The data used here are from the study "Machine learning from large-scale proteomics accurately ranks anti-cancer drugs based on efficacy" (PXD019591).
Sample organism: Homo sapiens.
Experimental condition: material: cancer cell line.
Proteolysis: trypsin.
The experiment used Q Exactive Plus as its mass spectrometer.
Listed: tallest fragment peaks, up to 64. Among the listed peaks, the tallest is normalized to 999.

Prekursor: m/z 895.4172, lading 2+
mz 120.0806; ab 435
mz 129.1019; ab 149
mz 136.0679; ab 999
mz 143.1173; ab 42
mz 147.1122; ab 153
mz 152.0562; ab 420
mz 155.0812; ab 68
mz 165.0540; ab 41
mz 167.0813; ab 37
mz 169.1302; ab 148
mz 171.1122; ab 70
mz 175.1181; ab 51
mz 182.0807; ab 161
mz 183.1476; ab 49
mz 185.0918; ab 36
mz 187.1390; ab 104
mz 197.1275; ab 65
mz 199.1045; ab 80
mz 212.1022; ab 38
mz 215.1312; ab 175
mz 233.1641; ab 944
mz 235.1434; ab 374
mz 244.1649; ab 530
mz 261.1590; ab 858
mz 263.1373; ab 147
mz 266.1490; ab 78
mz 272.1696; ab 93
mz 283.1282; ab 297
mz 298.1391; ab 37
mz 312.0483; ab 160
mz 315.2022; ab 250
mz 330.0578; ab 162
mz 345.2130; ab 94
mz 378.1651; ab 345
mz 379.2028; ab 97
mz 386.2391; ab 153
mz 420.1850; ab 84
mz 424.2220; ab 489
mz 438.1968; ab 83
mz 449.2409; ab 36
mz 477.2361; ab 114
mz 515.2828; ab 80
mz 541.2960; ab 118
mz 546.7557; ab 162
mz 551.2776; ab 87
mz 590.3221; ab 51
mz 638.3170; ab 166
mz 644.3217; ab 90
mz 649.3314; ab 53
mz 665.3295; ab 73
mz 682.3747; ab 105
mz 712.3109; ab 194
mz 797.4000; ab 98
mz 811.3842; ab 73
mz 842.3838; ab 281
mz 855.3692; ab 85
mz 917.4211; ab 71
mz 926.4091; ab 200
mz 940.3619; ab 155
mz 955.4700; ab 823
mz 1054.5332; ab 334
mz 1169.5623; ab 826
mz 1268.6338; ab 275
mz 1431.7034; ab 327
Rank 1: FIYVDVIS[+79.9663]EEEAAPK
Estimated confidence: very high
PTMs: phosphorylation on S8
Chemical formula: C79H121N16O29P
Intensity explained: 62%
From protein: SAM domain-containing protein SAMSN-1 (SAMSN1, Q9NSI8)
Residues: 216-230
Peaks accounted for: a2 233.1641 | b2 261.1590 | y11-H3PO4 1169.5623 | y9-H3PO4 955.4700 | y2 244.1649 | b3 424.2220 | imm. F 120.0806 | int YV-CO 235.1434 | int YVD 378.1651 | y10-H3PO4 1054.5332 | y13-H3PO4 1431.7034 | y8-H3PO4 842.3838 | y12-H3PO4 1268.6338 | y3 315.2022 | b5 638.3170 | y8 940.3619 | y4 386.2391 | y1 147.1122 | y1-H2O 129.1019 | int YV 263.1373 | int YVDV 477.2361 | y6 644.3217 | y5 515.2828